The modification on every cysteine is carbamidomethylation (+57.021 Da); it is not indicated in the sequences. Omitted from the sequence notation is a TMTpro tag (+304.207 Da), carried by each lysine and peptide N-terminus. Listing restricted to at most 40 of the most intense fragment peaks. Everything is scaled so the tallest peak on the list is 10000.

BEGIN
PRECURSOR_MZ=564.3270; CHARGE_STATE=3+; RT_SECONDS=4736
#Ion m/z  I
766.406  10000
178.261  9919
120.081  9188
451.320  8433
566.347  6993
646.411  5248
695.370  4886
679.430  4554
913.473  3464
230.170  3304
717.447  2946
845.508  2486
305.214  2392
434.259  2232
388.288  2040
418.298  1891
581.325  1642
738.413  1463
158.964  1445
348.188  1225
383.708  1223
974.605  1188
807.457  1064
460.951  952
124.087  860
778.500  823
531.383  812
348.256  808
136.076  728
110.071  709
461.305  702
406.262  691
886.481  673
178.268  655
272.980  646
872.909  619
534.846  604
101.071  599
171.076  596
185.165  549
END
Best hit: EFNAFVLDK
P(correct): 99%
Formula: C67[13C]14H125N13[15N]4O21 | Error: +0.3 ppm | From protein: Periodic tryptophan protein 2 homolog (Pwp2, Q8BU03) | Location: 130-138 | Measured neutral mass: 1689.959 Da | Order taken from the database: none
Interpreted peaks: 451.320 [y1]; 566.347 [y2]; 679.430 [y3]; 778.500 [y4]; 434.259 [b1]; 581.325 [b2]; 695.370 [b3]; 766.406 [b4]; 913.473 [b5]; 406.262 [a1]; 738.413 [a4]; 120.081 [immonium F]; 305.214 [cleaved tag]

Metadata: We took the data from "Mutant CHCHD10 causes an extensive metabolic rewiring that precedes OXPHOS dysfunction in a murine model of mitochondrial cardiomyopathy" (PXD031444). The material is from Mus musculus. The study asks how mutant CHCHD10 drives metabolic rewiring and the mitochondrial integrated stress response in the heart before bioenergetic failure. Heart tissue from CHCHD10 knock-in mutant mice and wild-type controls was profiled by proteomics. Experimental condition: material: heart. The protease here was trypsin. Mass spectrometer: Orbitrap Fusion Lumos. Fragmentation method: HCD.